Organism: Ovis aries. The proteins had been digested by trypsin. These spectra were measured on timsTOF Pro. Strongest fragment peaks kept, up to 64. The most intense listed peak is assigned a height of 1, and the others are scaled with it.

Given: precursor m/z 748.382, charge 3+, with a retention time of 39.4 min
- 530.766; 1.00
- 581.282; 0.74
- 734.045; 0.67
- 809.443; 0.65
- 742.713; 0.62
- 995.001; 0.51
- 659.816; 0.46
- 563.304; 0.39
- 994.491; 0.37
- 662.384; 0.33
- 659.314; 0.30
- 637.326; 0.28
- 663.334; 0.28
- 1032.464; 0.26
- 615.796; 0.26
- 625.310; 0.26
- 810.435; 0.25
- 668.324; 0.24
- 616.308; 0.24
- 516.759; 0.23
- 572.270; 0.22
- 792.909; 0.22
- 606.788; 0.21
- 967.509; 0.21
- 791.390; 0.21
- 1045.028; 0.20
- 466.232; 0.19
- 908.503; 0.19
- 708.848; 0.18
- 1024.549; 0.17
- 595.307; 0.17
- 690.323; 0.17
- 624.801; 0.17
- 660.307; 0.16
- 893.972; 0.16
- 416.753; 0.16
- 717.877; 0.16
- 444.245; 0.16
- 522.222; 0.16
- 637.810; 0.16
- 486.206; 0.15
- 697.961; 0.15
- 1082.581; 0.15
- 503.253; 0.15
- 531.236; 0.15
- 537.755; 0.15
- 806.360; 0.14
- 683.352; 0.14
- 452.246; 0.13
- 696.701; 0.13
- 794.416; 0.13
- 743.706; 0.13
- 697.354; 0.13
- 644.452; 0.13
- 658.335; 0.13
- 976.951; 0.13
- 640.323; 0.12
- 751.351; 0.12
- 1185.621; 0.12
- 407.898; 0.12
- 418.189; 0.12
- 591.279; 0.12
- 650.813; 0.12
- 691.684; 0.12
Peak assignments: b8^2 at 466.232; b9^2 at 530.766; y5 at 563.304; b10-H2O^2 at 572.270; b10^2 at 581.282; b11-H2O^2 at 615.796; b11^2 at 624.801; b12-H2O^2 at 659.314; b12-NH3^2 at 659.816; y6 at 662.384; b6-H2O at 663.334; b12^2 at 668.324; b13-H2O^2 at 708.848; precursor-NH3^3 at 742.713; b14^2 at 791.390; b7 at 794.416; y7 at 809.443; y8 at 908.503; y18^2 at 994.491; y18^2 13C at 995.001; y10 at 1082.581
Peptide: [+43.0058]-LVSNHSLHETSSVFVDSLTK
Chance of being right: 75%
Other contenders: none of these - 25%